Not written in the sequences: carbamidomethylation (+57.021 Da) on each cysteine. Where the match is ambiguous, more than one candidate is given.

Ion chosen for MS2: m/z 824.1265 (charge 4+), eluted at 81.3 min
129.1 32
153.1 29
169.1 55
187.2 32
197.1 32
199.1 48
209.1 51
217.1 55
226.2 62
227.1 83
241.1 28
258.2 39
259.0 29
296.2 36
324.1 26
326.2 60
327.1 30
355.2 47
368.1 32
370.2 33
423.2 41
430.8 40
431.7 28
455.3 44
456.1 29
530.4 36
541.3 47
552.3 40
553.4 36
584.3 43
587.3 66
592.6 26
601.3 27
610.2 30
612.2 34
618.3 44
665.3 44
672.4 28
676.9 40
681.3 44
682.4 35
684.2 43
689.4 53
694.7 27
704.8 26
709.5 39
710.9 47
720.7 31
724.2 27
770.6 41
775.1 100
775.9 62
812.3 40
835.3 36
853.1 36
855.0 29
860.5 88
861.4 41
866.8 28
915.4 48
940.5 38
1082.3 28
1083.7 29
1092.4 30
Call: KEEEAPQQQQSEQQPEQGEAVPEPVEEES
Chance of being right: 0.90
Close rivals: nothing close
Modified residues: none
Intensity explained: 15%
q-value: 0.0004
Taxon: Saccharomyces cerevisiae
Neutral mass: 3292.477 Da
Identified fragments: 241.1 [b2-NH3], 258.2 [b2], 587.3 [b5], 684.2 [b6], 689.4 [y6], 812.3 [b7], 835.3 [b14^2], 915.4 [y8], 940.5 [b8]

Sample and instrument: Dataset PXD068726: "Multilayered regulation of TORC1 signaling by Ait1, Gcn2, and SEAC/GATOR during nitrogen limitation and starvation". The sample was prepared from Saccharomyces cerevisiae. For digestion, trypsin was used. Instrument used: Orbitrap Fusion Lumos. Fragment m/z values are accurate only to about 0.5.